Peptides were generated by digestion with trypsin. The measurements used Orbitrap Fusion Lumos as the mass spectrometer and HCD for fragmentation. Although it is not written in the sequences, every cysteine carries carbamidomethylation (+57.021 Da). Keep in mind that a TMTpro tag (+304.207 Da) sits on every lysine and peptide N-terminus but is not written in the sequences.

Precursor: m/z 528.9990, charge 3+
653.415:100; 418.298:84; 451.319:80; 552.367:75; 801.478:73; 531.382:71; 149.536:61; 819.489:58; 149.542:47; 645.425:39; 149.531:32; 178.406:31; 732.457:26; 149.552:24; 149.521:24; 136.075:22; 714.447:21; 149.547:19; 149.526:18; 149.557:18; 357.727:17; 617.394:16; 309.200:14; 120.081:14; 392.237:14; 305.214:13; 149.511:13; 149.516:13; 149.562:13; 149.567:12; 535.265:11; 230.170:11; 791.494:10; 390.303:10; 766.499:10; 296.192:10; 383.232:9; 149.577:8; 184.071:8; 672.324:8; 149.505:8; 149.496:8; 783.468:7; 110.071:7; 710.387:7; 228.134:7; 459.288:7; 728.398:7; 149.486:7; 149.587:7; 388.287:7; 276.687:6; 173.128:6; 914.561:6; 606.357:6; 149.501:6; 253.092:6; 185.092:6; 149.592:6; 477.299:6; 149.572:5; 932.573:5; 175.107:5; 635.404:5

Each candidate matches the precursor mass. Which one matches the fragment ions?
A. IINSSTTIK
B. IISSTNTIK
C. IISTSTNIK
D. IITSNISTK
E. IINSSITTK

(E)
Matches among the b and y ions: 7 for A, 3 for B, 3 for C, 5 for D and 11 for E.

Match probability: 99%
Annotation: y3 653.415, b1 418.298, y1 451.319, y2 552.367, b5-H2O 801.478, b2 531.382, b5 819.489, b3 645.425, b4 732.457, b4-H2O 714.447, intact tag 305.214, a5 791.494, a1 390.303, y4 766.499, IN internal 228.134, y2++ 276.687, b6-H2O 914.561, b6 932.573, y3-H2O 635.404